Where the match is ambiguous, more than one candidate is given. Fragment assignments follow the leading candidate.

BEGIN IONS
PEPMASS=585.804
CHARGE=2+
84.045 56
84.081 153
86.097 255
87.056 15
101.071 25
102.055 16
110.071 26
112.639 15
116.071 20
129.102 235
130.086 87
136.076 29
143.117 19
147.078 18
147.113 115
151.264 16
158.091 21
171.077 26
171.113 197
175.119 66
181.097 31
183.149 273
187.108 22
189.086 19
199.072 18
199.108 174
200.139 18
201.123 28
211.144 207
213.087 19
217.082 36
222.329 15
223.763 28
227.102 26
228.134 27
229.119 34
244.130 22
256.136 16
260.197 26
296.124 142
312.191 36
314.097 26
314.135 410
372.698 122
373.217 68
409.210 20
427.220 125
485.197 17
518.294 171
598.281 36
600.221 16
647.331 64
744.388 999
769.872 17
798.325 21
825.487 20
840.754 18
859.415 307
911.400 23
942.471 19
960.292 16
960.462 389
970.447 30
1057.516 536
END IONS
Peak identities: 147.113 -> y1+, 260.197 -> y2+, 518.294 -> y5+, 647.331 -> y6+, 744.388 -> y7+, 372.698 -> y7++, 859.415 -> y8+, 960.462 -> y9+, 1057.516 -> y10+, 211.144 -> b2+, 312.191 -> b3+, 427.220 -> b4+, 911.400 -> b9+, 129.102 -> y1-H2O+, 130.086 -> y1-NH3+, 409.210 -> b4-H2O+, 183.149 -> a2+, 171.113 -> internal PT-CO, 181.097 -> internal PT-H2O, 189.086 -> internal TD-CO, 199.072 -> internal TD-H2O, 199.108 -> internal PT, 200.139 -> internal NL-CO, 213.087 -> internal DP, 217.082 -> internal TD, 227.102 -> internal PE, 228.134 -> internal NL, 296.124 -> internal PTD-H2O, 314.135 -> internal PTD, 485.197 -> internal PESGN, 598.281 -> internal PESGNL, 84.045 -> immonium E-H2O, 84.081 -> immonium K-NH3, 86.097 -> immonium L/I, 87.056 -> immonium N, 102.055 -> immonium E
Putative peptide: LPTDPESGNLK (high)
Share of listed intensity explained: 89% | Backbone bonds with an ion: 8 of 10 | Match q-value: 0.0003 | Residues the ladder does not order: S7-N9

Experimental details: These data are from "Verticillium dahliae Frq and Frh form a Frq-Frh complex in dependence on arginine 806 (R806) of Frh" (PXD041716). organism=Verticillium dahliae JR2. Digestion protease: trypsin. Note that the instrument was Q Exactive HF. Charge deconvolution was applied to those fragments whose charge was readable.